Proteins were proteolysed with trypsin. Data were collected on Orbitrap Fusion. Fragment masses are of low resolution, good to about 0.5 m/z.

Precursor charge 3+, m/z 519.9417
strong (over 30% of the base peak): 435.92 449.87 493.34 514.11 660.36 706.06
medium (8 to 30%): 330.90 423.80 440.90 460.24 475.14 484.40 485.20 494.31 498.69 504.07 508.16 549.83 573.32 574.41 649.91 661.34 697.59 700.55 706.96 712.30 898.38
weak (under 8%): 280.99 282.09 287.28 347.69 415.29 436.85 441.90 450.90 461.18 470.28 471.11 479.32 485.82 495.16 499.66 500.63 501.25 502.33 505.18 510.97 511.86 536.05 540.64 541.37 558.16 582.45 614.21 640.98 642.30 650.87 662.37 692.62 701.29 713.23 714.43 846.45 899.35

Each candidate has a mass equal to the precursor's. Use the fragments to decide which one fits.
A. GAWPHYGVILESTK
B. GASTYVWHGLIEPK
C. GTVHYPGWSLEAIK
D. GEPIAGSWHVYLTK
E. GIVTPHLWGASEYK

It is C, GTVHYPGWSLEAIK.

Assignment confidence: very high
Fragment annotation:
| m/z | ion |
|---|---|
| 460.24 | y4 |
| 573.32 | y5 +L |
| 660.36 | y6 +S |
| 330.90 | y6++ |
| 846.45 | y7 +W |
| 423.80 | y7++ |
| 582.45 | y10++ +YPG |
| 700.55 | y12++ +VH |
| 558.16 | b5 |
| 712.30 | b7 +PG |
| 898.38 | b8 +W |
| 449.87 | b8++ |
| 493.34 | b9++ +S |
| 549.83 | b10++ +L |
| 614.21 | b11++ +E |
| 649.91 | b12++ +A |
| 706.06 | b13++ +I |
| 440.90 | b8-H2O++ |
| 484.40 | b9-H2O++ |
| 514.11 | parent-H2O+++ |
| 461.18 | y4 M+1 |
| 574.41 | y5 M+1 |
| 661.34 | y6 M+1 |
| 713.23 | b7 M+1 |
| 899.35 | b8 M+1 |